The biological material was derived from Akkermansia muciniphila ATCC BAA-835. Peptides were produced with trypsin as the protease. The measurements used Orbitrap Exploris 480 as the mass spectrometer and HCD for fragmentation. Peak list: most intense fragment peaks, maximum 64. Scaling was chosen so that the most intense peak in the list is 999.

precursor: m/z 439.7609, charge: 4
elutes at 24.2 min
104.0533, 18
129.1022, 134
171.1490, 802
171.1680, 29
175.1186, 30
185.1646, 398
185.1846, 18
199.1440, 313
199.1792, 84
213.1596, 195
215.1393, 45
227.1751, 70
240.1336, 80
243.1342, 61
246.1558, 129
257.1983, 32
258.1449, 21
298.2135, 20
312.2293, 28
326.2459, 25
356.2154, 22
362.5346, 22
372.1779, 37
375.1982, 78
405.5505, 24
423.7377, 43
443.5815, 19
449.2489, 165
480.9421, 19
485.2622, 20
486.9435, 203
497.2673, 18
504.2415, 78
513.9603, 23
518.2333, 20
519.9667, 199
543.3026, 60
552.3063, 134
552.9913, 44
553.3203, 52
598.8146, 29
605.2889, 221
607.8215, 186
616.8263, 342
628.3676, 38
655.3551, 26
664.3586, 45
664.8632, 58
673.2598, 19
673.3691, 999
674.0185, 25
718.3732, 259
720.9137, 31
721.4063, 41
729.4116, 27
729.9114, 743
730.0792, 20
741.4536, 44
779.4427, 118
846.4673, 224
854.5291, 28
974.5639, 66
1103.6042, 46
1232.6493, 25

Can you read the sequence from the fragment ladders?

The precursor at m/z 439.7609, charge 4+, has a neutral mass of 1755.014 Da.

Reading from the C-terminal end, the y series starts at water plus a proton (19.018):
y1 175.1186: +156.1008 = R
y2 246.1558: +71.0372 = A
y3 375.1982: +129.0424 = E
y4 504.2415: +129.0433 = E
y5 605.2889: +101.0474 = T
y6 718.3732: +113.0843 = L/I
y7 846.4673: +128.0941 = K
y8 974.5639: +128.0966 = K
y9 1103.6042: +129.0403 = E
y10 1232.6493: +129.0451 = E
Subtracting the last y ion from MH+: 523.37 = residues left unassigned

b series, read from the N-terminus, starting from a proton (1.007):
b2 199.1440: +198.1367 = a gap consistent with V + V
b3 298.2135: +99.0695 = V

The complement of y 1232.6493 lies 226.17 from b 298.2135: a gap consistent with L/I + L/I

The steps fix <198.1367>V<226.17>EEKKLTEEAR, where a mass stands for residues that they leave open. Read L as L or I.

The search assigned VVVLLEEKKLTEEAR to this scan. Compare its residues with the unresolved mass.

198.1367 Da is VV, whose residues add up to 198.137.
226.17 Da is LL, whose residues add up to 226.168.
Peptide mass: 1755.014 Da (calculated).

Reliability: 0.99
Fragment annotation:
  171.1490 a(2)
  175.1186 y(1)
  185.1646 VL-CO internal
  199.1440 b(2)
  199.1792 LL-CO internal
  213.1596 VL internal
  215.1393 LT internal
  227.1751 LL internal
  240.1336 EK-H2O internal
  243.1342 LE internal
  246.1558 y(2)
  257.1983 KK internal
  258.1449 EK internal
  298.2135 b(3)
  312.2293 VVL internal
  326.2459 VLL internal
  356.2154 LLE internal
  372.1779 LEE internal
  375.1982 y(3)
  423.7377 y(7)++
  449.2489 y(11)+++
  485.2622 LLEE internal
  486.9435 y(12)+++
  504.2415 y(4)
  519.9667 y(13)+++
  543.3026 y(9)-H2O++
  552.3063 y(9)++
  552.9913 y(14)+++
  553.3203 y(14)+++ isotope
  605.2889 y(5)
  607.8215 y(10)-H2O++
  616.8263 y(10)++
  664.3586 y(11)-H2O++
  664.8632 y(11)-H2O++ isotope
  673.3691 y(11)++
  718.3732 y(6)
  729.9114 y(12)++
  779.4427 y(13)++
  846.4673 y(7)
  974.5639 y(8)
  1103.6042 y(9)
  1232.6493 y(10)